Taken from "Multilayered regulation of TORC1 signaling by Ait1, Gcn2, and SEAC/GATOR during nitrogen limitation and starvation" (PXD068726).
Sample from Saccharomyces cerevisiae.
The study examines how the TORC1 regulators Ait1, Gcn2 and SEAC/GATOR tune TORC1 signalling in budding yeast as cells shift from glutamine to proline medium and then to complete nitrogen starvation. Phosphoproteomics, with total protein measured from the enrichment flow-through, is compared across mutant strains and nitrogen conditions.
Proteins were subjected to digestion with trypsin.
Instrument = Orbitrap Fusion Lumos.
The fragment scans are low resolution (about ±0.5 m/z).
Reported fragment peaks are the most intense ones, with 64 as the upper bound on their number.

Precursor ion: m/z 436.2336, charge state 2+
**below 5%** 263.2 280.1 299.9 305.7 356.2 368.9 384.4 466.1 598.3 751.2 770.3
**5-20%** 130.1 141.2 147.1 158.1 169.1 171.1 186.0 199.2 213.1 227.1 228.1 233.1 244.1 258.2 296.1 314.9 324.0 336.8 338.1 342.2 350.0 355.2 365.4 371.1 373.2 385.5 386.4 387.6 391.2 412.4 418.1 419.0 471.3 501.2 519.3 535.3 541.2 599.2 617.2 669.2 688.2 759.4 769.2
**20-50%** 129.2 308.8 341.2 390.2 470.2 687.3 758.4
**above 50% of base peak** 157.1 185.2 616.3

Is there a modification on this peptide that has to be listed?
Nope.

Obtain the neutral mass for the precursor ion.
Mass (neutral) 870.453 Da, computed as (m/z − 1.00728) × 2.

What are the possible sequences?
LAAPENEK
Certainty: good, 90%
Lower-ranked matches: none found

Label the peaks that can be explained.
y1-H2O 129.2, y1 147.1, a2 157.1, b2 185.2, y2-H2O 258.2, y5++ 308.8, y3-NH3 373.2, y3 390.2, y3 iso1 391.2, y4-H2O 501.2, y4 519.3, y5-H2O 598.3, y5-NH3 599.2, y5 616.3, y5 iso1 617.2, y6-H2O 669.2, y6 687.3, y6 iso1 688.2, y7 758.4, y7 iso1 759.4

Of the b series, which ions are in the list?
b2.

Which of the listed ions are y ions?
y1, y3, y4, y5, y6 and y7.